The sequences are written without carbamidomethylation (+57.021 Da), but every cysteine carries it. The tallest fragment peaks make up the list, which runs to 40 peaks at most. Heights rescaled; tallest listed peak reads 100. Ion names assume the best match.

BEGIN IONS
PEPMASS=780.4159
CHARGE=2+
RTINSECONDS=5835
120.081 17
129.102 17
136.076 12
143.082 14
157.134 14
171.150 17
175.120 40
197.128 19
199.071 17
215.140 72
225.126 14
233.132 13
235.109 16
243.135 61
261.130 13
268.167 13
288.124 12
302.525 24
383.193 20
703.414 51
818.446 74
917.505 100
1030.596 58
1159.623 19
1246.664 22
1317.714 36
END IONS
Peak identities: y1 175.12; y7 703.41; y8 818.45; y9 917.51; y10 1030.60; y11 1159.62; y12 1246.66; y13 1317.71; b2 243.14; b2-H2O 225.13; b4-H2O 383.19; a2 215.14
Interpretation: ELASEIVDGLTSAVR
Probability: 99%
Theoretical neutral mass: 1558.8203 Da
Intensity explained: 72%
Bond coverage: 8 of 14
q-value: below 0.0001
Order not shown by the fragments: E1-L2, G9-V14

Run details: Sample species: Microbacterium sp. Sample details: strain: HG3. Digest: trypsin. The mass spectrometer used for acquisition was Q Exactive HF.